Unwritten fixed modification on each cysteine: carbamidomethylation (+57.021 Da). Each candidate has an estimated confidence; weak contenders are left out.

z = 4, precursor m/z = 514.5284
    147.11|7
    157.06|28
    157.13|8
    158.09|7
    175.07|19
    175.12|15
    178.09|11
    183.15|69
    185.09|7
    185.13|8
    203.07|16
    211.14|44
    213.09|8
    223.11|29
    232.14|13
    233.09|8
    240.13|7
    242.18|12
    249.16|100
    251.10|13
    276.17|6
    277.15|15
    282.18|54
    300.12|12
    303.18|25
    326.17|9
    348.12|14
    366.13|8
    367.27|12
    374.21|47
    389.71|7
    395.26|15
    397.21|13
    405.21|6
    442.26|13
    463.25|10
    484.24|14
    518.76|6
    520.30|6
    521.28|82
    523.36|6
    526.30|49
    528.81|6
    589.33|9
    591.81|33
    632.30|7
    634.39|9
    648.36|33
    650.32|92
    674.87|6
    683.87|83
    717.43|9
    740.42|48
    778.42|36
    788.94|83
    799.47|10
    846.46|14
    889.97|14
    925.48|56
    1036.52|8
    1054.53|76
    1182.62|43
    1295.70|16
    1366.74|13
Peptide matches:
1. IYSDPLALKEFKEFAAGR, 99%
PTMs: none | Formula: C96H147N23O27 | Monoisotopic mass: 2054.0837 Da | Mass error: +0.4 ppm | Share of listed intensity explained: 91% | Bonds covered: 16 of 17 | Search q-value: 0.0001 | Precursor neutral mass: 2054.084 Da | Order taken from the database: I1-Y2
Annotated peaks:
157.13 → internal LA-CO
158.09 → y1-NH3
175.07 → internal SD-CO
175.12 → y1
183.15 → internal PL-CO
185.09 → internal DP-CO
185.13 → internal LA
203.07 → internal SD
211.14 → internal PL
213.09 → internal DP
223.11 → internal YS-CO
232.14 → y2
233.09 → internal YS-H2O
242.18 → internal LK
249.16 → a2
251.10 → internal YS
276.17 → internal FK
277.15 → b2
282.18 → internal PLA
300.12 → internal SDP
303.18 → y3
326.17 → internal DPL
348.12 → internal YSD-H2O
366.13 → internal YSD
374.21 → y4
389.71 → y7++
395.26 → internal PLAL
397.21 → internal DPLA
405.21 → internal KEF
442.26 → internal ALKE
463.25 → y8++
518.76 → y9-H2O++
521.28 → y5
523.36 → internal PLALK
526.30 → y14+++
591.81 → y10++
648.36 → y11++
650.32 → y6
674.87 → y12-H2O++
683.87 → y12++
740.42 → y13++
778.42 → y7
788.94 → y14++
846.46 → y15++
889.97 → y16++
925.48 → y8
1036.52 → y9-H2O
1054.53 → y9
1182.62 → y10
1295.70 → y11
1366.74 → y12

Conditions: Species listed for the study: Aedes aegypti and Dengue virus. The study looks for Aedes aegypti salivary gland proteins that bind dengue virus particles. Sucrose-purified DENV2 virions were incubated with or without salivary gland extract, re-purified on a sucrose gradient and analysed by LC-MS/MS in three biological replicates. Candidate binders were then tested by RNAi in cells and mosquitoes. Enzymatic digestion was performed using trypsin.